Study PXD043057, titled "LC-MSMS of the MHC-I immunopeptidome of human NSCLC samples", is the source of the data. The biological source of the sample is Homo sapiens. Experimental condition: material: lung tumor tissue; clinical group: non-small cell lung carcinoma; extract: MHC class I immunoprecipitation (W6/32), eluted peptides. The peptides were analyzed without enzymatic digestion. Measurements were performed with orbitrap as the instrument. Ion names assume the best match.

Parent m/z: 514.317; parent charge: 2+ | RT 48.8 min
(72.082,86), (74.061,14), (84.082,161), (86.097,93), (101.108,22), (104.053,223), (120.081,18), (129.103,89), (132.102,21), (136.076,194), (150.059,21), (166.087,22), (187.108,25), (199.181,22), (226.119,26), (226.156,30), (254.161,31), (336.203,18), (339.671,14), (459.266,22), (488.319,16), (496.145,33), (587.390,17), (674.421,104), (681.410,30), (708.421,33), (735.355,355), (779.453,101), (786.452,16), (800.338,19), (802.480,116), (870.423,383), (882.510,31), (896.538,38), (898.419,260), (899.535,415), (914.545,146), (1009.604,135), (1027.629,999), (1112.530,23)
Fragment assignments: 132.102 y1, 488.319 y4, 587.390 y5, 674.421 y6, 802.480 y7, 899.535 y8, 226.156 b2, 896.538 b8, 882.510 y8-NH3, 336.203 b3-H2O, 101.108 a1, 1027.629 prec, 72.082 imm. V, 74.061 imm. T, 84.082 imm. K-NH3, 86.097 imm. L/I
Proposed sequence: KPQSVTVRL
Assignment confidence: fair, 65%
Next best: KPQSVLTRV [speculative, 30%]
The fragments do not clearly separate these candidates.
Measured neutral mass: 1026.619 Da